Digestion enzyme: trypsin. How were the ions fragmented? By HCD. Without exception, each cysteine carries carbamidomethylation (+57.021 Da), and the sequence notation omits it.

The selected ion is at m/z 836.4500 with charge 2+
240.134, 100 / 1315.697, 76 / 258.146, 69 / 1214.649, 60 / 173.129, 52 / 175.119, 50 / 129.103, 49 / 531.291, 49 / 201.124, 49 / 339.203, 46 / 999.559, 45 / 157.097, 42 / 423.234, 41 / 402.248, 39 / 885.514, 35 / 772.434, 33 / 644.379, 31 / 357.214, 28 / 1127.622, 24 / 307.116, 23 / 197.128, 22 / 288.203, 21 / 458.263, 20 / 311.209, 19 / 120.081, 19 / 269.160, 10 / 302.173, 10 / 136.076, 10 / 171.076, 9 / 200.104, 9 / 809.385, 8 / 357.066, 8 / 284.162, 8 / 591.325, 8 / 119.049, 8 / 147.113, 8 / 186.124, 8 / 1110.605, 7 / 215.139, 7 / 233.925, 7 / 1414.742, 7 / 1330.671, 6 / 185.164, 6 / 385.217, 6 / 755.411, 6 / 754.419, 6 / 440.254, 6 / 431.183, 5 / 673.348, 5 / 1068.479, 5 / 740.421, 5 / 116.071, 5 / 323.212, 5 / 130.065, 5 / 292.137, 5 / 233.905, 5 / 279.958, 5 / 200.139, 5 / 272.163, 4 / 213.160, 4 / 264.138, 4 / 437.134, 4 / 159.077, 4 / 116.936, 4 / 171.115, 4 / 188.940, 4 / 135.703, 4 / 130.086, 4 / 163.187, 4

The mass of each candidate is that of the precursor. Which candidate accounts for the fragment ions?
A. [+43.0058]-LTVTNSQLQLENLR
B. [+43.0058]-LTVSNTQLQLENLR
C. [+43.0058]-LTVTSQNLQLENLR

Option C: [+43.0058]-LTVTSQNLQLENLR.

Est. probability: 90%
Annotated peaks: 240.134: b_2-18, 1315.697: y_11, 258.146: b_2, 1214.649: y_10, 173.129: internal TV-28, 175.119: y_1, 129.103: a_1, 531.291: y_4, 201.124: internal TV, 339.203: b_3-18, 999.559: y_8, 157.097: b_1, 402.248: y_3, 885.514: y_7, 772.434: y_6, 644.379: y_5, 357.214: b_3, 1127.622: y_9, 288.203: y_2, 458.263: b_4, 302.173: internal TVT, 284.162: internal TVT-18, 1110.605: y_9-17, 385.217: y_3-17, 755.411: y_6-17, 754.419: y_6-18, 440.254: b_4-18, 673.348: b_6